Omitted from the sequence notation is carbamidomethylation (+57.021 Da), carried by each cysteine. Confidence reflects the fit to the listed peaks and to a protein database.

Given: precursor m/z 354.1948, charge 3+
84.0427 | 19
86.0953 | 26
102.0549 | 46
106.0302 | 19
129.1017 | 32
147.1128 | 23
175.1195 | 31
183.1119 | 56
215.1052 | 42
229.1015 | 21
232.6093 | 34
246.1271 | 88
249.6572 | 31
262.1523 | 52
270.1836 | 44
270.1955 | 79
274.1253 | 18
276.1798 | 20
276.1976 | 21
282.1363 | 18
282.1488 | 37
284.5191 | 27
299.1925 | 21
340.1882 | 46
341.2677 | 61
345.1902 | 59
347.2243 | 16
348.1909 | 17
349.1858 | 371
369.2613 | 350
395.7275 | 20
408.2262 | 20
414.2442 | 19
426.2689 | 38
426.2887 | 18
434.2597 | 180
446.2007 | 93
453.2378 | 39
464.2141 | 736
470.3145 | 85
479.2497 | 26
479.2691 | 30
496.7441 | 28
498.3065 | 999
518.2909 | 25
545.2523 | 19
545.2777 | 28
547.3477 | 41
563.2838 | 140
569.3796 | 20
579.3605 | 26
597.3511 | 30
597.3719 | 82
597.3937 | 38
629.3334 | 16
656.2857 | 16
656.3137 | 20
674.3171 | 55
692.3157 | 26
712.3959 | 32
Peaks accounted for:
* 86.0953 = imm. L/I
* 102.0549 = imm. E
* 175.1195 = y1
* 215.1052 = internal VD
* 232.6093 = y4 2+
* 249.6572 = b4 2+
* 262.1523 = y2
* 270.1955 = b2
* 282.1488 = y5 2+
* 299.1925 = b5 2+
* 341.2677 = a3
* 348.1909 = parent-H2O 3+
* 349.1858 = y3
* 369.2613 = b3
* 446.2007 = y4-H2O
* 464.2141 = y4
* 470.3145 = a4
* 498.3065 = b4
* 545.2777 = y5-H2O
* 563.2838 = y5
* 569.3796 = a5
* 579.3605 = b5-H2O
* 597.3719 = b5
* 674.3171 = y6-H2O
* 692.3157 = y6
* 712.3959 = b6
Rank 1: RLVEVDSSR
Estimated confidence: secure, 99%
Elemental formula: C43H77N15O16; Calculated mass: 1059.5673 Da; Precursor error: -4.4 ppm; Explained intensity: 75%; Backbone bonds with an ion: 7 of 8; Taxon: Homo sapiens; Measured neutral mass: 1059.563 Da; Order not fixed by the main ion series: R1-L2

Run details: Organism(s): Homo sapiens. Sample conditions: material: induced pluripotent stem cells; strain: 32R1-P32. Peptides were produced with trypsin as the protease. Acquisition instrument: TripleTOF 5600.